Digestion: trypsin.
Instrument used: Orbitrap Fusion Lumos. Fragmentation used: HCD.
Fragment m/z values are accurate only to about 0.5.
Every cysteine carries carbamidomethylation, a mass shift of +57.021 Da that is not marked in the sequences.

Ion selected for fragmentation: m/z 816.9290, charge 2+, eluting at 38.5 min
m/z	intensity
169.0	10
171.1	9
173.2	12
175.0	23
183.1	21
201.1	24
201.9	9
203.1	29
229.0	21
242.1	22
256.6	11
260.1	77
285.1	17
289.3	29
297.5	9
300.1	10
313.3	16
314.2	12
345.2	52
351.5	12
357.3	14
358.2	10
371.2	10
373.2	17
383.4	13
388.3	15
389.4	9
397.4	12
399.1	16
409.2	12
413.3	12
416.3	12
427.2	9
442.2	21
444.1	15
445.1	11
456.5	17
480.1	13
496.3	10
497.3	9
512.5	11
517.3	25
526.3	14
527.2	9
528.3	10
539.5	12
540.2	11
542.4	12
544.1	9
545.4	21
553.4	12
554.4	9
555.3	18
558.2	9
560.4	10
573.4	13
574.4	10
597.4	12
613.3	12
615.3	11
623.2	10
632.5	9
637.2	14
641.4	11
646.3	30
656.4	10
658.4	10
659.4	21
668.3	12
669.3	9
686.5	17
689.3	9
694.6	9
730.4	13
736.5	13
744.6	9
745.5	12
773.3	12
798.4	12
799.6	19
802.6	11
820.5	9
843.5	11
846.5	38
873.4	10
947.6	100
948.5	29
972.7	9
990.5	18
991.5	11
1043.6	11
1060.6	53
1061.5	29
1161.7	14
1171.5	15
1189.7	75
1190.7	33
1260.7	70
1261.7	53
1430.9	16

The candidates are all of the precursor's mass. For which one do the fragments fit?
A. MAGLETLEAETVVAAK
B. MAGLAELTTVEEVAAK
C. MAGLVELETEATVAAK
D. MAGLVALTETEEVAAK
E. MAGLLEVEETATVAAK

The peptide is MAGLAELTTVEEVAAK (B).

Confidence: confident
Ions assigned: 175.0 -> a2+ | 201.1 -> y2-NH3+ | 203.1 -> b2+ | 242.1 -> b3-H2O+ | 260.1 -> b3+ | 289.3 -> y3+ | 345.2 -> a4+ | 373.2 -> b4+ | 388.3 -> y4+ | 416.3 -> a5+ | 444.1 -> b5+ | 517.3 -> y5+ | 555.3 -> b6-H2O+ | 573.4 -> b6+ | 646.3 -> y6+ | 658.4 -> a7+ | 668.3 -> b7-H2O+ | 686.5 -> b7+ | 745.5 -> y7+ | 846.5 -> y8+ | 947.6 -> y9+ | 948.5 -> y9+ M+1 | 1043.6 -> y10-NH3+ | 1060.6 -> y10+ | 1061.5 -> y10+ M+1 | 1189.7 -> y11+ | 1190.7 -> y11+ M+1 | 1260.7 -> y12+ | 1261.7 -> y12+ M+1 | 1430.9 -> y14+